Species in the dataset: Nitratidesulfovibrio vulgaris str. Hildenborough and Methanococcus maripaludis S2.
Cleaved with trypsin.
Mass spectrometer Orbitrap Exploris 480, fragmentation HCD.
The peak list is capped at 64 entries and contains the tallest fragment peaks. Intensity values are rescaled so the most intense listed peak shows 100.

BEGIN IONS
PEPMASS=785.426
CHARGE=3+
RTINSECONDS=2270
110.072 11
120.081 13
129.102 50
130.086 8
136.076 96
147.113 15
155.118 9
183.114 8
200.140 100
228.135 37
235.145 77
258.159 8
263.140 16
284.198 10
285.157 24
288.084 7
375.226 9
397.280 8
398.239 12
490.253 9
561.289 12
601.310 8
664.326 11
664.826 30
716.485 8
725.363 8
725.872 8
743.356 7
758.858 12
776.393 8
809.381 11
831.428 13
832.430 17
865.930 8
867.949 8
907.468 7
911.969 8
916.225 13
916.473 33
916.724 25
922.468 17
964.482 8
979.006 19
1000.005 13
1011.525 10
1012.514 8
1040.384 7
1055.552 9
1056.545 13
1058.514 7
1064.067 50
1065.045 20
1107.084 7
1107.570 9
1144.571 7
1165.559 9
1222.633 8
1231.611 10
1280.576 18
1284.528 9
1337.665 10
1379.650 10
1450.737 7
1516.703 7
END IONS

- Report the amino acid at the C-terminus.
  That is lysine (K).

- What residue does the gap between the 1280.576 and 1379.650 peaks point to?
  The gap equals 99.074 and corresponds to valine (V), which has a residue mass of 99.068.

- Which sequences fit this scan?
  NIGLILLTHVDGNYGNVADVEK
ID confidence: 0.90

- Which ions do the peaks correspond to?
  147.113 (y1 +K); 375.226 (y3 +VE); 490.253 (y4 +D); 561.289 (y5 +A); 831.428 (y8 +GNV); 1165.559 (y11 +GNY); 1280.576 (y12 +D); 1379.650 (y13 +V); 1516.703 (y14 +H); 758.858 (y14++); 809.381 (y15++ +T); 865.930 (y16++ +L); 922.468 (y17++ +L); 979.006 (y18++ +I); 1064.067 (y20++ +GL); 228.135 (b2 +NI); 285.157 (b3 +G); 398.239 (b4 +L); 129.102 (y1-H2O); 130.086 (y1-NH3); 1055.552 (y20-NH3++); 200.140 (a2); 284.198 (int. IGL); 397.280 (int. IGLI); 110.072 (H immonium); 136.076 (Y immonium)

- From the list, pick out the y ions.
  y1, y3, y4, y5, y8, y11, y12, y13, y14, y15, y16, y17, y18 and y20.